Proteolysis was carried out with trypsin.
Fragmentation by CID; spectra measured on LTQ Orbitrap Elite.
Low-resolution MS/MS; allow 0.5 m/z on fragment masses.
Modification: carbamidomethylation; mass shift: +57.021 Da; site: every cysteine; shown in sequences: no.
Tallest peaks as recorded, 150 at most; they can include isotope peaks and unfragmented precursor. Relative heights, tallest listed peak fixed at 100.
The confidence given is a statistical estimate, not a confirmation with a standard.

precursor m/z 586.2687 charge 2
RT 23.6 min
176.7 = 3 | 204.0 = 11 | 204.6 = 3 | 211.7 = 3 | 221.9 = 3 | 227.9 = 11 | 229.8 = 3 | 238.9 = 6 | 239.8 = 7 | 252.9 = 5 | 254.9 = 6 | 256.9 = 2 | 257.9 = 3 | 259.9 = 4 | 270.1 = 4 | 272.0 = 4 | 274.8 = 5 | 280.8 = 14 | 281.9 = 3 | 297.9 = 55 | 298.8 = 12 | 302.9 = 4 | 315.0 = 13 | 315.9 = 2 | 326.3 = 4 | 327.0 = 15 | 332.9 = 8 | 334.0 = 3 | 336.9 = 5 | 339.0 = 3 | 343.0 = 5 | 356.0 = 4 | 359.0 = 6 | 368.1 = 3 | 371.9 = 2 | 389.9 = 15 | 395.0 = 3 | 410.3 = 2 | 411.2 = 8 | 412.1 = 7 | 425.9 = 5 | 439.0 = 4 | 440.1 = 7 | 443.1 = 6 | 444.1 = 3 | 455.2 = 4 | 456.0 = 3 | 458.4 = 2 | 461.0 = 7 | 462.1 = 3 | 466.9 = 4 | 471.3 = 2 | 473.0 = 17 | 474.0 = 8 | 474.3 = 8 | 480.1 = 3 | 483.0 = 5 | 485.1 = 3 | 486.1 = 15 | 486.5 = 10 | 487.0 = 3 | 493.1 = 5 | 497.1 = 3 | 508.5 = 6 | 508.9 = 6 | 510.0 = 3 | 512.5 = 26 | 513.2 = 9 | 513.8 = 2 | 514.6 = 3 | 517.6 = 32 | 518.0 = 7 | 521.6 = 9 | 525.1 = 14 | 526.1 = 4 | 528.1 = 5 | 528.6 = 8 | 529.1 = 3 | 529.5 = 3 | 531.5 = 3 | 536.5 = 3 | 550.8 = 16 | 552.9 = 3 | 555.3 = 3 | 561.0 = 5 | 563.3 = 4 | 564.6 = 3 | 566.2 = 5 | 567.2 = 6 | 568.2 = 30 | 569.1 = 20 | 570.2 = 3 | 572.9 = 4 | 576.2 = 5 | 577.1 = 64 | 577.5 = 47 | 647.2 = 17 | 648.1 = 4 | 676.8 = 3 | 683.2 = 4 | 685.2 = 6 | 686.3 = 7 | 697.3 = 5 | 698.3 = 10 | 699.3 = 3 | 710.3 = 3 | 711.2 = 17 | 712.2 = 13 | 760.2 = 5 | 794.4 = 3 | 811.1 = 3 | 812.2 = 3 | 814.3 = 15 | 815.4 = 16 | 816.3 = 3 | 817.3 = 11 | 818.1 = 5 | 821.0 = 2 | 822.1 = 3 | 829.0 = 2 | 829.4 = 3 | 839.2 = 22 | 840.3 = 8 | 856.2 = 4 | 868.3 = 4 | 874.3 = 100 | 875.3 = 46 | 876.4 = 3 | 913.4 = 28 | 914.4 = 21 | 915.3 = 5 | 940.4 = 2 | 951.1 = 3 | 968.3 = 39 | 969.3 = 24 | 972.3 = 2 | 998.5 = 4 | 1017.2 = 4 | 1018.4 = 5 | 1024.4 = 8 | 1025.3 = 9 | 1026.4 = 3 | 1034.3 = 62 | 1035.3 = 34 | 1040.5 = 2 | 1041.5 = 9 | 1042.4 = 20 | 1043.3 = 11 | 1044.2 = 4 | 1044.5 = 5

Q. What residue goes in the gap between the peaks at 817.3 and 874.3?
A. The spacing of 57.0 matches glycine (G), whose residue mass is 57.0.

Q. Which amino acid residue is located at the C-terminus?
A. Lysine, symbol K.

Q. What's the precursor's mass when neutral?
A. A neutral mass of 1170.523 Da follows from (m/z − 1.00728) × 2.

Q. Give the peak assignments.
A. 204.0 (y2), 461.0 (y4), 647.2 (y5), 760.2 (y6), 817.3 (y7), 874.3 (y8), 1034.3 (y9), 517.6 (y9^2), 297.9 (b2), 525.1 (b5), 711.2 (b6), 839.2 (b7), 968.3 (b8), 1025.3 (b9), 513.2 (b9^2), 443.1 (y4-H2O), 336.9 (b3-H2O), 822.1 (b7-NH3), 327.0 (a3), 315.0 (y3-H2O or y5-H2O^2), 577.1 (p-H2O^2), 526.1 (b5 iso1), 648.1 (y5 iso1), 818.1 (y7 iso1), 840.3 (b7 iso1), 875.3 (y8 iso1), 969.3 (b8 iso1), 1026.4 (b9 iso1), 1035.3 (y9 iso1)

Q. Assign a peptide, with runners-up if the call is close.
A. HCGGLWQEGK
Posterior probability: 0.99

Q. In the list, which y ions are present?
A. y2, y4, y5, y6, y7, y8 and y9.